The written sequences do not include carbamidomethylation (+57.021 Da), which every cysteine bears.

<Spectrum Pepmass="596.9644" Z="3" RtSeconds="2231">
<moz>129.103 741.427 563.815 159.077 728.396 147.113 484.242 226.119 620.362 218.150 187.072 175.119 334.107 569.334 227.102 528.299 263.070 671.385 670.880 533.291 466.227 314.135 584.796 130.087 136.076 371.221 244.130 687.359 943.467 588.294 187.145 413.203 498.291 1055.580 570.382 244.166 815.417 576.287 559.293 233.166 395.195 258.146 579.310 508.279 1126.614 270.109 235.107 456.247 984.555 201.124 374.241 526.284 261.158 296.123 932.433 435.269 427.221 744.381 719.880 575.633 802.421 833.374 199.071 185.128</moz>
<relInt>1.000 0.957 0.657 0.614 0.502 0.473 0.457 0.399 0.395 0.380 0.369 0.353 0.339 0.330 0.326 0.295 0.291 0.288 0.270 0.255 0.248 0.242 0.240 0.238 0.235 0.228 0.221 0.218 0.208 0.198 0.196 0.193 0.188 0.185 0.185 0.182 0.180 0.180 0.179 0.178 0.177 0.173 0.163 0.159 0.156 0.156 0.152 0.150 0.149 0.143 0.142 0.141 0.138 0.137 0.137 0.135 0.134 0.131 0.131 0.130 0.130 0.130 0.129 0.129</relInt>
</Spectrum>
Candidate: DAM(+15.99)N(+0.98)TLAADKPQAAGVAK, 0.98
Elemental formula: C74H125N21O28S
Calculated monoisotopic mass: 1787.8724 Da
Explained intensity: 57%
Bonds covered: 12 of 17
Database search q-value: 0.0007
Species: Ectocarpus siliculosus
Precursor neutral mass: 1787.871 Da
Ion assignments: 129.103 [y_1-H2O]; 130.087 [y_1-NH3]; 147.113 [y_1]; 159.077 [a_2]; 185.128 [internal-LA]; 187.072 [b_2]; 201.124 [y_2-NH3]; 218.150 [y_2]; 226.119 [internal-PQ]; 244.130 [internal-DK]; 263.070 [internal-M(+15.99)N(+0.98)]; 270.109 [b_3-CH4SO]; 334.107 [b_3]; 371.221 [y_8²⁺]; 374.241 [y_4]; 435.269 [y_9²⁺]; 528.299 [y_11²⁺]; 563.815 [y_12²⁺]; 575.633 [precursor-CH4SO³⁺]; 620.362 [y_13²⁺]; 670.880 [y_14²⁺]; 671.385 [y_14²⁺ 13C]; 719.880 [y_15-NH3²⁺]; 728.396 [y_15²⁺]; 741.427 [y_8]; 984.555 [y_10]; 1055.580 [y_11]; 1126.614 [y_12]

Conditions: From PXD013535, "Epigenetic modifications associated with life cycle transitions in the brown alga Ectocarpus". Source species: Ectocarpus siliculosus. Recorded for this sample: strain: Ec32; material: histones from isolated nuclei; extract: acid-extracted histones, SDS-PAGE gel band, protease digest. Proteolytic enzyme: trypsin. Data were collected with HCD fragmentation on Q Exactive HF-X.